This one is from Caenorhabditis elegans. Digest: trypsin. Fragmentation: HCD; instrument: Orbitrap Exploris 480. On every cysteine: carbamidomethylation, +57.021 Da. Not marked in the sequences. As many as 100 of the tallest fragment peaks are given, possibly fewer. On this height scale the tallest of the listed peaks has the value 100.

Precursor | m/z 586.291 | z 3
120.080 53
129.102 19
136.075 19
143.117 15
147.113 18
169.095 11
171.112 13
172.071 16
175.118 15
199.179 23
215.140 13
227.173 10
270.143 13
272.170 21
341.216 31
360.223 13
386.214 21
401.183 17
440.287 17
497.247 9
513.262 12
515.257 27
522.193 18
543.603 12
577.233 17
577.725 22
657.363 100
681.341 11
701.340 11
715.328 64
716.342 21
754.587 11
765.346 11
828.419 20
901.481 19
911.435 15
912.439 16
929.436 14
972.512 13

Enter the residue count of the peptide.
Residue count: 16.

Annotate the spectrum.
175.118 -> y1 | 272.170 -> y2 | 386.214 -> y3 | 515.257 -> y4 | 715.328 -> y6 | 828.419 -> y7 | 172.071 -> b2 | 681.341 -> b7 | 929.436 -> b9 | 497.247 -> y4-H2O | 765.346 -> b8-NH3 | 911.435 -> b9-H2O | 912.439 -> b9-NH3 | 513.262 -> b10-NH3++ | 215.140 -> internal-TI | 120.080 -> imm. F

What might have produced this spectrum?
- GNTIAHSTFLEAENPR: 0.99

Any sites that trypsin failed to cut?
Missed sites: 0.

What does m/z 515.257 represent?
Peak m/z 515.257 -> y4: the last 4 residues (ENPR), charge 1+.

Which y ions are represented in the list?
y1, y2, y3, y4, y6 and y7.